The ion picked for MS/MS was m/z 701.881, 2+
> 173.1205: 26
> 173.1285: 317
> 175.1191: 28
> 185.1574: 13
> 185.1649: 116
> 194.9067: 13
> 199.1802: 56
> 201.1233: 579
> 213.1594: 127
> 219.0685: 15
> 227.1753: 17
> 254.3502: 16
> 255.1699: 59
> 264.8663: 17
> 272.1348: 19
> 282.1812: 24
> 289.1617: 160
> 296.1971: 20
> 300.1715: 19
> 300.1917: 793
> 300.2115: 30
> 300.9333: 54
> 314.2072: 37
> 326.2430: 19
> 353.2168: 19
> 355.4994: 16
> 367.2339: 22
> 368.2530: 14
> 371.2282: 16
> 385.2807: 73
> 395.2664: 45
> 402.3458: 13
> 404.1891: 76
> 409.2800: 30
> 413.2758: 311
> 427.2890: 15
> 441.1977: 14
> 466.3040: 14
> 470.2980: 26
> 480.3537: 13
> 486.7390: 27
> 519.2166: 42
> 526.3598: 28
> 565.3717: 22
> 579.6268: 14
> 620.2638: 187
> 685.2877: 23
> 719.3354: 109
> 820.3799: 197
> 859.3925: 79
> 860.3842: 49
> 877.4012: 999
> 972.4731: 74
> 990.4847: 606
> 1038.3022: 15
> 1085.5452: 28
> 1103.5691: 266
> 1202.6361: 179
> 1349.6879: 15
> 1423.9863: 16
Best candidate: TVVIIGTVTDDNR (confident)
Modifications: none; Chemical formula: C59H103N17O22; Monoisotopic mass: 1401.7464 Da; Share of listed intensity explained: 89%; Bond coverage: 11 of 12; Neutral mass: 1401.747 Da; Order not shown by the fragments: T1-V2
Fragment ions: 173.1285 (a2) | 175.1191 (y1) | 185.1649 (internal VI-CO) | 199.1802 (internal II-CO) | 201.1233 (b2) | 213.1594 (internal VI) | 227.1753 (internal II) | 272.1348 (y2-NH3) | 282.1812 (b3-H2O) | 289.1617 (y2) | 300.1917 (b3) | 326.2430 (internal VII) | 371.2282 (internal IGTV) | 385.2807 (a4) | 395.2664 (b4-H2O) | 404.1891 (y3) | 413.2758 (b4) | 486.7390 (y9-H2O++) | 519.2166 (y4) | 526.3598 (b5) | 565.3717 (b6-H2O) | 620.2638 (y5) | 719.3354 (y6) | 820.3799 (y7) | 859.3925 (y8-H2O) | 877.4012 (y8) | 972.4731 (y9-H2O) | 990.4847 (y9) | 1103.5691 (y10) | 1202.6361 (y11)

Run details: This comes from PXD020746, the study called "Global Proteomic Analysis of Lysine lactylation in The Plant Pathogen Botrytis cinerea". Sample details: organism: Botrytis cinerea; strain: B05.10; material: mycelium; genotype: wild type; medium: YEPD; extract: anti-lactyllysine enriched tryptic peptides. Cleavage enzyme: trypsin. Fragmentation was carried out by HCD, with Q Exactive HF as the instrument.